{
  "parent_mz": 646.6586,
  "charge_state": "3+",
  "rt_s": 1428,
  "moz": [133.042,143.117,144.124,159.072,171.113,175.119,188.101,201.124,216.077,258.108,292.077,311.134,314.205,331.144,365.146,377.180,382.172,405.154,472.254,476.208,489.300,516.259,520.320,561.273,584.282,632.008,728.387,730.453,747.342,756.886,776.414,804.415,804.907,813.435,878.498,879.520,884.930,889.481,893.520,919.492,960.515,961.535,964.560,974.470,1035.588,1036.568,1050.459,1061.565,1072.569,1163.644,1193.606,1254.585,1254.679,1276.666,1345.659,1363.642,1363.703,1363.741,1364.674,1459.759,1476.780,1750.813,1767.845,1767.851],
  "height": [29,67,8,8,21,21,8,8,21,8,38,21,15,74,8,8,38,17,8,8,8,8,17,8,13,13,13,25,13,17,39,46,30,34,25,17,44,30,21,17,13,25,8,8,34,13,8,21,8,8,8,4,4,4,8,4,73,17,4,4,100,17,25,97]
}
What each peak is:
133.042,imm C(cam)
143.117,a2+
171.113,b2+
175.119,y1+
201.124,internal-LS
292.077,internal-C(cam)M
331.144,b3+
472.254,y8-NH3++
489.300,y3+
776.414,y6+
804.415,y14++
889.481,y7+
960.515,y8+
1061.565,y9+
1276.666,y11+
1363.703,y12+
1459.759,y13-NH3+
1476.780,y13+
1750.813,y15-NH3+
1767.851,y15+
Peptide: AVC(cam)MLSNTTAISEAWKR, 99%
Molecular formula: C82H136N24O26S2; Monoisotopic mass: 1936.9499 Da; Bonds covered: 11 of 16

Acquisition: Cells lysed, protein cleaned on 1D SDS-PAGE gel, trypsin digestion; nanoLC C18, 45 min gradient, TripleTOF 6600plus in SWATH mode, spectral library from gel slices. Sample conditions: organism: Schwanniomyces etchellsii; strain: CECT 11406; material: yeast cells. Peptides were generated by digestion with trypsin. MS used: TripleTOF 6600+.